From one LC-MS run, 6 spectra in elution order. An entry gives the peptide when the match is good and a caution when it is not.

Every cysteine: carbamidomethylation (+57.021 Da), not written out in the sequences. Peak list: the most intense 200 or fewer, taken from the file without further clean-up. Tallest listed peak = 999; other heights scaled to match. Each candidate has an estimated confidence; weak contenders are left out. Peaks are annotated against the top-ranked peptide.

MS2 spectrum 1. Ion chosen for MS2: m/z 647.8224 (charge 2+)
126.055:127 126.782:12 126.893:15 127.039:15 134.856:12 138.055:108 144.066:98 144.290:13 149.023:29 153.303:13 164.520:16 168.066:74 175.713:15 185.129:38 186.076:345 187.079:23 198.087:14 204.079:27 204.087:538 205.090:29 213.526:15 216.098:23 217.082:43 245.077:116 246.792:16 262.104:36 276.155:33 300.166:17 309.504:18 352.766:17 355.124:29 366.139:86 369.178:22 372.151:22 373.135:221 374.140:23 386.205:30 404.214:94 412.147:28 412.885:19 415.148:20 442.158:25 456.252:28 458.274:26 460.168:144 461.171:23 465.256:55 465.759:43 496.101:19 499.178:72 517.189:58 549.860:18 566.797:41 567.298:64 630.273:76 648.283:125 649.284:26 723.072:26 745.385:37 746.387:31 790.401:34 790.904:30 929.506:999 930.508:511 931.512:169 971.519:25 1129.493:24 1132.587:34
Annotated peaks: -
Leading candidate: no reliable match

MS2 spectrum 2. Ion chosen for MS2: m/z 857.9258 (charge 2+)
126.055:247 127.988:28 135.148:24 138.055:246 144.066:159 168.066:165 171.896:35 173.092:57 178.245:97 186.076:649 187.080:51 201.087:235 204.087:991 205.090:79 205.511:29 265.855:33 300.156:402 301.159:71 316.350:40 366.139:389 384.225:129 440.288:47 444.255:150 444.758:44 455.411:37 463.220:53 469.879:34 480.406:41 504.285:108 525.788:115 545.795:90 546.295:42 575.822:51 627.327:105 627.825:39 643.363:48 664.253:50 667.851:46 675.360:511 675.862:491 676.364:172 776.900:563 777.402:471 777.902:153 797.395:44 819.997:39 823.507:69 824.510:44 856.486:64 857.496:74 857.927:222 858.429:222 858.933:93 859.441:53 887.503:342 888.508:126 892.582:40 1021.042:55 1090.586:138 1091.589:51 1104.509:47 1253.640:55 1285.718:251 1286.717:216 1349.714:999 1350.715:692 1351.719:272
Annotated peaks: -
Leading candidate: no peptide assigned

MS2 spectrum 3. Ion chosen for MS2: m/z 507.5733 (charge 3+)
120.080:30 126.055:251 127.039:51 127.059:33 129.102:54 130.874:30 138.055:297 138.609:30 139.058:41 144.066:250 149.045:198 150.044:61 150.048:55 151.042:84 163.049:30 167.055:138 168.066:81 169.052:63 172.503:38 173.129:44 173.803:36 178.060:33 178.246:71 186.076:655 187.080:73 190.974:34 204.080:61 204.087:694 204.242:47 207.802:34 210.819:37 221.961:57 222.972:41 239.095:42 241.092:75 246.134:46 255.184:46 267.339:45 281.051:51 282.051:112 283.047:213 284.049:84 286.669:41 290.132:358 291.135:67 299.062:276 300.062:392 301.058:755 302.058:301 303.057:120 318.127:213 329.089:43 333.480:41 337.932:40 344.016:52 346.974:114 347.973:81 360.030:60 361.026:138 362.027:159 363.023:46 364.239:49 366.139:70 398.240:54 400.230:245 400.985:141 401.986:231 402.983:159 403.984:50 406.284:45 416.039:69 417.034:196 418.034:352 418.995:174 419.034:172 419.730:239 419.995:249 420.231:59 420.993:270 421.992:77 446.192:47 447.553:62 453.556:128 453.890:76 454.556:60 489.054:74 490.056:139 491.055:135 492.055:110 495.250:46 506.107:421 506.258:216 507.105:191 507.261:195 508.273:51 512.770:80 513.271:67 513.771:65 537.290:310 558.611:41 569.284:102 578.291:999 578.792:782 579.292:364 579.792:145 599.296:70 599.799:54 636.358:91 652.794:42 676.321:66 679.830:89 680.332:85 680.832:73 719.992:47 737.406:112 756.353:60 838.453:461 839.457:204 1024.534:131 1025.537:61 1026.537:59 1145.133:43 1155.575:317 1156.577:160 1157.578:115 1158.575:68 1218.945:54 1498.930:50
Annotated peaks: HexNAc fragment oxonium at 138.06, HexNAc fragment oxonium isotope at 139.06, HexNAc fragment oxonium at 144.07, HexNAc-2H2O oxonium at 168.07, HexNAc-H2O oxonium at 186.08, HexNAc-H2O oxonium isotope at 187.08, HexNAc oxonium at 204.09, a2 at 290.13, a2 isotope at 291.14, b2 at 318.13, HexHexNAc oxonium at 366.14, y4 at 400.23, y8^2+ at 419.73, y8^2+ isotope at 420.23, Y1^3+ at 453.56, Y1^3+ isotope at 453.89, y9^2+ at 512.77, y9^2+ isotope at 513.27, y9^2+ 2nd isotope at 513.77, y5 at 537.29, Y0^2+ at 578.29, Y0^2+ isotope at 578.79, Y0^2+ 2nd isotope at 579.29, Y0^2+ 3rd isotope at 579.79, y6 at 636.36, Y1^2+ at 679.83, Y1^2+ isotope at 680.33, Y1^2+ 2nd isotope at 680.83, y7 at 737.41, b6 at 756.35, y8 at 838.45, y8 isotope at 839.46, y9 at 1024.53, y9 isotope at 1025.54, y9 2nd isotope at 1026.54, Y0 at 1155.58, Y0 isotope at 1156.58, Y0 2nd isotope at 1157.58, Y0 3rd isotope at 1158.58
Leading candidate: MWTTVHPGAR with O-linked sugar of composition HexNAc1Hex1 (+365.132 Da); the site is not settled
Estimated probability: 0.90

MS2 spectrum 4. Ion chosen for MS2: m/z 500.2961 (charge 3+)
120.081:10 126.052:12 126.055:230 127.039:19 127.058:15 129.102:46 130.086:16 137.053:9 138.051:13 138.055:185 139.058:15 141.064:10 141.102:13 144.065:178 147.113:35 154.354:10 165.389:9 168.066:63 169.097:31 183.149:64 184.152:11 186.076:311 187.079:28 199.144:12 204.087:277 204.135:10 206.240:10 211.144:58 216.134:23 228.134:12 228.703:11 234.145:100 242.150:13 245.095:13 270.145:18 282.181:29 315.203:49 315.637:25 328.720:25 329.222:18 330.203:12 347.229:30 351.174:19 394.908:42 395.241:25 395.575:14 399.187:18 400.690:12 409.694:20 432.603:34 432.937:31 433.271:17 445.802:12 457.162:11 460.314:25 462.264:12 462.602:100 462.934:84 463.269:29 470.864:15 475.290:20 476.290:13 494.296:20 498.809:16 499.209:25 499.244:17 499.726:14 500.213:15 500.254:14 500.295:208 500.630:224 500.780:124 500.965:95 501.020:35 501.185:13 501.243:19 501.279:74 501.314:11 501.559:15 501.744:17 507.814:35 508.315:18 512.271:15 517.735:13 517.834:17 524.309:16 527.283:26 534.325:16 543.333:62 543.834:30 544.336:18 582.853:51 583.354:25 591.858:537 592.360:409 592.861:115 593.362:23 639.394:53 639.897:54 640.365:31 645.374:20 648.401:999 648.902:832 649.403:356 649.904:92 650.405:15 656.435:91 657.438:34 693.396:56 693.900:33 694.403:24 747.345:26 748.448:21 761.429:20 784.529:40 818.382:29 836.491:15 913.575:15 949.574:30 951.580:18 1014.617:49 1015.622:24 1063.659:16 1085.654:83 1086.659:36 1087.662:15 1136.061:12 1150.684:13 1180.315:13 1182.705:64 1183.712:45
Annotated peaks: y1-H2O at 129.10, y1-NH3 at 130.09, HexNAc fragment oxonium at 138.06, HexNAc fragment oxonium isotope at 139.06, int PA-CO at 141.10, HexNAc fragment oxonium at 144.07, y1 at 147.11, HexNAc-2H2O oxonium at 168.07, int PA at 169.10, a2 at 183.15, a2 isotope at 184.15, HexNAc-H2O oxonium at 186.08, HexNAc-H2O oxonium isotope at 187.08, HexNAc oxonium at 204.09, b2 at 211.14, y2-H2O at 216.13, y2 at 234.15, int PAT at 270.15, b3 at 282.18, y6^2+ at 328.72, y6^2+ isotope at 329.22, y3-NH3 at 330.20, y3 at 347.23, y11^3+ at 394.91, y11^3+ isotope at 395.24, y11^3+ 2nd isotope at 395.58, int PATE at 399.19, Y0^3+ at 432.60, Y0^3+ isotope at 432.94, Y0^3+ 2nd isotope at 433.27, y4 at 460.31, b9^2+ at 475.29, precursor^3+ at 500.30, precursor^3+ isotope at 500.63, precursor^3+ 2nd isotope at 500.97, y9^2+ at 507.81, y9^2+ isotope at 508.32, b5 at 512.27, int PATEK at 527.28, y10-H2O^2+ at 534.33, y10^2+ at 543.33, y10^2+ isotope at 543.83, y10^2+ 2nd isotope at 544.34, y11-H2O^2+ at 582.85, y11-H2O^2+ isotope at 583.35, y11^2+ at 591.86, y11^2+ isotope at 592.36, y11^2+ 2nd isotope at 592.86, y11^2+ 3rd isotope at 593.36, b6 at 640.37, Y0^2+ at 648.40, Y0^2+ isotope at 648.90, Y0^2+ 2nd isotope at 649.40, Y0^2+ 3rd isotope at 649.90, y6 at 656.44, y6 isotope at 657.44, y7 at 784.53, b8 at 836.49, y8 at 913.58, b9 at 949.57, y9 at 1014.62, y9 isotope at 1015.62, y10 at 1085.65, y10 isotope at 1086.66, y10 2nd isotope at 1087.66, y11 at 1182.71, y11 isotope at 1183.71
Leading candidate: LPATEKPVLLSK, carrying O-linked sugar of composition HexNAc1 (+203.079 Da) at an undetermined site
Estimated probability: 0.90

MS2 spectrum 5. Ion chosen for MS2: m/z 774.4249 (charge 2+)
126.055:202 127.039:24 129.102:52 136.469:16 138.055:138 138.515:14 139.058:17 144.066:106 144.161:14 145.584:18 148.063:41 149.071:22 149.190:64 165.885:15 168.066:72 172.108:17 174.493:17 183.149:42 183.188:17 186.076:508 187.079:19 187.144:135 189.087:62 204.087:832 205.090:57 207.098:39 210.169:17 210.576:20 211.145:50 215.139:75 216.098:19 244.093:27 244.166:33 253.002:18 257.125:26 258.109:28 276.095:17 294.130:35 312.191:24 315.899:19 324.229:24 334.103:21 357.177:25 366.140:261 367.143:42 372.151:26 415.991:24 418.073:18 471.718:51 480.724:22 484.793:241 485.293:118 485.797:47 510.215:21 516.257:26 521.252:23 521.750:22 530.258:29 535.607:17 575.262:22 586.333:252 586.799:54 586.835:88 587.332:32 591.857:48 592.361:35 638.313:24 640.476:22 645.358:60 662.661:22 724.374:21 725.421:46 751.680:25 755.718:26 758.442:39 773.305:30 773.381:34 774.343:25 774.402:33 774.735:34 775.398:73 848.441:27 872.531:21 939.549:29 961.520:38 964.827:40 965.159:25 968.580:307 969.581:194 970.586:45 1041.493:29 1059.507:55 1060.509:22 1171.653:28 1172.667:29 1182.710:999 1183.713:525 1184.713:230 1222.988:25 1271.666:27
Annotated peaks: y1-H2O at 129.10, HexNAc fragment oxonium at 138.06, HexNAc fragment oxonium isotope at 139.06, HexNAc fragment oxonium at 144.07, HexNAc-2H2O oxonium at 168.07, int LP-CO at 183.15, HexNAc-H2O oxonium at 186.08, HexNAc-H2O oxonium isotope at 187.08, a2 at 187.14, HexNAc oxonium at 204.09, HexNAc oxonium isotope at 205.09, int LP at 211.15, b2 at 215.14, y2 at 244.17, b3 at 312.19, int LPI at 324.23, HexHexNAc oxonium at 366.14, HexHexNAc oxonium isotope at 367.14, y9^2+ at 484.79, y9^2+ isotope at 485.29, y9^2+ 2nd isotope at 485.80, Y0^2+ at 591.86, Y0^2+ isotope at 592.36, y6 at 645.36, y7 at 758.44, b9 at 939.55, y9 at 968.58, y9 isotope at 969.58, y9 2nd isotope at 970.59, Y0 at 1182.71, Y0 isotope at 1183.71, Y0 2nd isotope at 1184.71
Leading candidate: TLPILTTQAPK + O-linked sugar of composition HexNAc1Hex1 (+365.132 Da) (site open)
Estimated probability: 0.90

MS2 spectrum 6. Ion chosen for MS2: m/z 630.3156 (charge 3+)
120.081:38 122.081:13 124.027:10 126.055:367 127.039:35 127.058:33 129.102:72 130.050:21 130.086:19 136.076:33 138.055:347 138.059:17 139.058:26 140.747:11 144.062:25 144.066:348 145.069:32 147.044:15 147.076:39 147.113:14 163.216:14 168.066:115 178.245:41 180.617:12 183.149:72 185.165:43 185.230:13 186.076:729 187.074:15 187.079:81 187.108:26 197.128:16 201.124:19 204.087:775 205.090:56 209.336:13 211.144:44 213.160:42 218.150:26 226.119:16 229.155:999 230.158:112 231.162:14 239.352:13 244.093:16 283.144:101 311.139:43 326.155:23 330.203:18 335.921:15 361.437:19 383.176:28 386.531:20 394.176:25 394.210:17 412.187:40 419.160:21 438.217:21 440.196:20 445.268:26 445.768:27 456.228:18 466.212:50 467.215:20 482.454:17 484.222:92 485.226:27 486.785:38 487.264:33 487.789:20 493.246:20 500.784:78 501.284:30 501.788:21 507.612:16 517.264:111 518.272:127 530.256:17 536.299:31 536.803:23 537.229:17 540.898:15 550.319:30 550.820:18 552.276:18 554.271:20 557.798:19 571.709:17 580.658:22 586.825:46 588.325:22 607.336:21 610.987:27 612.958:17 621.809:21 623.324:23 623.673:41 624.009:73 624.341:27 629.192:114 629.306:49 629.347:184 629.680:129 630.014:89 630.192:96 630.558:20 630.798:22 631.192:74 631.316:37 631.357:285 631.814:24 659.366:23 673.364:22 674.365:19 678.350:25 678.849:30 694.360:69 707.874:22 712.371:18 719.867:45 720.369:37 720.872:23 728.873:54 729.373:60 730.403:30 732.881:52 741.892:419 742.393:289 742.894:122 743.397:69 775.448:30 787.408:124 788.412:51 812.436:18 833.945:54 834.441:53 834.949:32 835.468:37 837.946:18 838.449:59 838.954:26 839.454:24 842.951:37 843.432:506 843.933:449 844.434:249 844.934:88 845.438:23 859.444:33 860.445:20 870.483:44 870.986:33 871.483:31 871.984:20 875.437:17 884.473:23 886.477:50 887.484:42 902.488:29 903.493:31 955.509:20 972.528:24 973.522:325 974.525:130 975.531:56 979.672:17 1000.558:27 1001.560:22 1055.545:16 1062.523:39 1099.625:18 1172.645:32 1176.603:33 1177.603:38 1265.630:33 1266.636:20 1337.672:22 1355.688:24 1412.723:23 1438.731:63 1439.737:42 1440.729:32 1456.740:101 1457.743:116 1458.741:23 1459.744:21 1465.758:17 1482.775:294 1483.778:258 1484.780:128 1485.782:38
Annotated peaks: imm F at 120.08, y1-H2O at 129.10, y1-NH3 at 130.09, imm Y at 136.08, HexNAc fragment oxonium at 138.06, HexNAc fragment oxonium isotope at 139.06, HexNAc fragment oxonium at 144.07, HexNAc fragment oxonium isotope at 145.07, HexNAc-2H2O oxonium at 168.07, int VI-CO at 185.17, HexNAc-H2O oxonium at 186.08, HexNAc-H2O oxonium isotope at 187.08, y2-NH3 at 201.12, HexNAc oxonium at 204.09, HexNAc oxonium isotope at 205.09, int VI at 213.16, y2 at 218.15, a2 at 283.14, b2 at 311.14, b3-H2O at 394.18, b3 at 412.19, b4-H2O at 493.25, y9^2+ at 536.30, y9^2+ isotope at 536.80, y10^2+ at 586.83, Y0^2+ at 741.89, Y0^2+ isotope at 742.39, Y0^2+ 2nd isotope at 742.89, Y0^2+ 3rd isotope at 743.40, Y1^2+ at 843.43, Y1^2+ isotope at 843.93, Y1^2+ 2nd isotope at 844.43, Y1^2+ 3rd isotope at 844.93, y7 at 859.44, y7 isotope at 860.45, y8-NH3 at 955.51, y8 at 972.53, y10 at 1172.65, b10 at 1265.63, b10 isotope at 1266.64, Y0 at 1482.78, Y0 isotope at 1483.78, Y0 2nd isotope at 1484.78, Y0 3rd isotope at 1485.78
Leading candidate: FYT(O-HexNAc2)VINHYNLAK
Estimated probability: 0.90
Modifications: O-linked sugar of composition HexNAc2 on T3
Protein's organism: Homo sapiens
Residues the ladder does not order: F1-Y2, N6-L10, A11-K12

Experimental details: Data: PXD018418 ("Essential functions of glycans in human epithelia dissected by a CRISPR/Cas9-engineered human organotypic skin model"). Biological source: Homo sapiens. Recorded for this sample: run type: fraction series; strain: N/TERT-1 keratinocytes; material: cells; medium: Keratinocyte Serum-free Medium; extract: Jacalin LWAC O-GalNAc glycopeptide enrichment after neuraminidase; fraction: high pH fraction 4. Protease: trypsin. Run on Orbitrap Fusion Lumos.